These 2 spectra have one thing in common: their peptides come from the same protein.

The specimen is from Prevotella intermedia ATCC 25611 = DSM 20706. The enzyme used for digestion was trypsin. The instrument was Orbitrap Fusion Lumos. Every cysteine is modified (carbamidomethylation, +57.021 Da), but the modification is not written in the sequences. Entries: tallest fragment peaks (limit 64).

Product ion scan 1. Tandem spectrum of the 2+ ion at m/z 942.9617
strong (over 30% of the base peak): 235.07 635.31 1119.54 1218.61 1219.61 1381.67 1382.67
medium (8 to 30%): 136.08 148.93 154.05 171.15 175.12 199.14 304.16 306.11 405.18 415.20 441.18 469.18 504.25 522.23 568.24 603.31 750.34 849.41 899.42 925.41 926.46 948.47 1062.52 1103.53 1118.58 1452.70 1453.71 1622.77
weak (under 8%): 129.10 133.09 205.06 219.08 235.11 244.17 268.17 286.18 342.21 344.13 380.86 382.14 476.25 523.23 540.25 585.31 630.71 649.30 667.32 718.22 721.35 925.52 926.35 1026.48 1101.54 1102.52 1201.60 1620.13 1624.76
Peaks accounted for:
- 175.12: y1
- 304.16: y2
- 522.23: y3
- 635.31: y4
- 750.34: y5
- 849.41: y6
- 948.47: y7
- 1062.52: y8
- 1119.54: y9
- 1218.61: y10
- 1381.67: y11
- 1452.70: y12
- 199.14: b2
- 286.18: b3
- 504.25: b5
- 667.32: b6
- 1101.54: y9-H2O
- 1102.52: y9-NH3
- 1622.77: y14-CH4SO
- 268.17: b3-H2O
- 415.20: b4-H2O
- 603.31: b6-CH4SO
- 649.30: b6-H2O
- 171.15: a2
- 476.25: a5
- 219.08: internal-M[Oxidation]A
- 235.07: internal-SM[Oxidation]
- 235.11: internal-AY
- 306.11: internal-SM[Oxidation]A
- 382.14: internal-M[Oxidation]AY
- 405.18: internal-VSM[Oxidation]A
- 469.18: internal-SM[Oxidation]AY
- 136.08: Imm-Y
- 1219.61: y10 isotope
- 1382.67: y11 isotope
- 1453.71: y12 isotope
Leading candidate: VVSM[Oxidation]AYVGNVVDLW[Dioxidation]ER (90%)

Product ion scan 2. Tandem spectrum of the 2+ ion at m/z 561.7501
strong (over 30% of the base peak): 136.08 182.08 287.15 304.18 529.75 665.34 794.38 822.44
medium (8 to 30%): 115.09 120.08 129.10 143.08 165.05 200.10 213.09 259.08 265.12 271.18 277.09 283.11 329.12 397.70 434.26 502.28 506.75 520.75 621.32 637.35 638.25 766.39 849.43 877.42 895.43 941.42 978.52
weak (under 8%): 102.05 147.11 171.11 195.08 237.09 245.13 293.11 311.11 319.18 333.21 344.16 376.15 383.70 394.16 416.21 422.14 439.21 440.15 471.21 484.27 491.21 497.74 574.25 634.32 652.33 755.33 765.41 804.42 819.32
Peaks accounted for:
- 182.08: y1
- 329.12: y2
- 819.32: y6
- 304.18: b2
- 502.28: b4
- 665.34: b5
- 794.38: b6
- 397.70: b6^2
- 941.42: b7
- 471.21: b7^2
- 265.12: y2-CH4SO
- 311.11: y2-H2O
- 394.16: y3-CH4SO
- 440.15: y3-H2O
- 755.33: y6-CH4SO
- 287.15: b2-NH3
- 484.27: b4-H2O
- 877.42: b7-CH4SO
- 637.35: a5
- 766.39: a6
- 529.75: precursor-CH4SO^2
- 259.08: internal-EM[Oxidation]-H2O
- 277.09: internal-EM[Oxidation]
- 293.11: internal-YE
- 491.21: internal-PTYE
- 638.25: internal-PTYEM[Oxidation]
- 102.05: Imm-E
- 120.08: Imm-F
- 136.08: Imm-Y
Leading candidate: FRPTYEM[Oxidation]Y (99%)

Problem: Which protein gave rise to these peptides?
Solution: Urocanate hydratase (hutU, A0A2A6EE48).

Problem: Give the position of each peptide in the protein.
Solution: FRPTYEMY (81-88), VVSMAYVGNVVDLWER (308-323).

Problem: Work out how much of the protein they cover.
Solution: Residues covered: 24; residues in the protein: 665; coverage: 4%.